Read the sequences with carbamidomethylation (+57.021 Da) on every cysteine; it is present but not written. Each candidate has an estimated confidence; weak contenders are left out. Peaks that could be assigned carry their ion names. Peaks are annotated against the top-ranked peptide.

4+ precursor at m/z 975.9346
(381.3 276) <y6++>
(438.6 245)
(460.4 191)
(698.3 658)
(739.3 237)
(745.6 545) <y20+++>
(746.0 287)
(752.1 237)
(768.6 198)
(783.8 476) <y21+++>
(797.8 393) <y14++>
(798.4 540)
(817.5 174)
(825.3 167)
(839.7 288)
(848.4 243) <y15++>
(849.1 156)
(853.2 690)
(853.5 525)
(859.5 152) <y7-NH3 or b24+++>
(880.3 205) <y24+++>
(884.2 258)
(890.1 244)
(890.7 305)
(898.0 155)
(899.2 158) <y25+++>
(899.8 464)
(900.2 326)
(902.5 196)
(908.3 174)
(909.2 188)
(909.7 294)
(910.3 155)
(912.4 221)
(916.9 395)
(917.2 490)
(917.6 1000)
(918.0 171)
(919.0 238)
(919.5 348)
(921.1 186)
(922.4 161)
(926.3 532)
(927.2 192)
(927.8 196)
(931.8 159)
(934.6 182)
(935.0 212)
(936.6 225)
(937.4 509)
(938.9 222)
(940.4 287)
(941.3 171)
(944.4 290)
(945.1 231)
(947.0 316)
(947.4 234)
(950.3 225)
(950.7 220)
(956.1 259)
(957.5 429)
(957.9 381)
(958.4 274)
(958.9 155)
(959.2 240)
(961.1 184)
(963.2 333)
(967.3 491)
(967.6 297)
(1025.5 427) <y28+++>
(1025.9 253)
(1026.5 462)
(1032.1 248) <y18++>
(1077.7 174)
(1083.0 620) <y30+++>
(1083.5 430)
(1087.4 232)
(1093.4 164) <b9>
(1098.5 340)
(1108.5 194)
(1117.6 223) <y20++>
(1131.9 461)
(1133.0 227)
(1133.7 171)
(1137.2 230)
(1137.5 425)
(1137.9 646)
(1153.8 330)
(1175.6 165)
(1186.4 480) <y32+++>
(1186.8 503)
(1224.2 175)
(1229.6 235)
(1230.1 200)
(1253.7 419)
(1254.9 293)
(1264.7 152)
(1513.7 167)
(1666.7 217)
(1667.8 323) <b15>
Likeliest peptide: NTEFYGDEHLGSTTN(deam)GNMVHTPATGNYDDSLETRR - low; else NTEFYGDEHLGSTTNGNMVHTPATGNYDDSLETRR as its M+1 isotope - very low; else N(deam)TEFYGDEHLGSTTNGNMVHTPATGNYDDSLETRR - very low
Observed mass: 3899.709 Da

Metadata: Organism(s): Arabidopsis thaliana. Sample conditions: strain: Col-0; material: seedlings; time: 12 days growth; extract: Strep-Tactin affinity purification of TST-AGO1 complexes. Digestion was done with trypsin. MS/MS on Orbitrap Fusion, fragmentation by CID. Fragment m/z values are accurate only to about 0.5.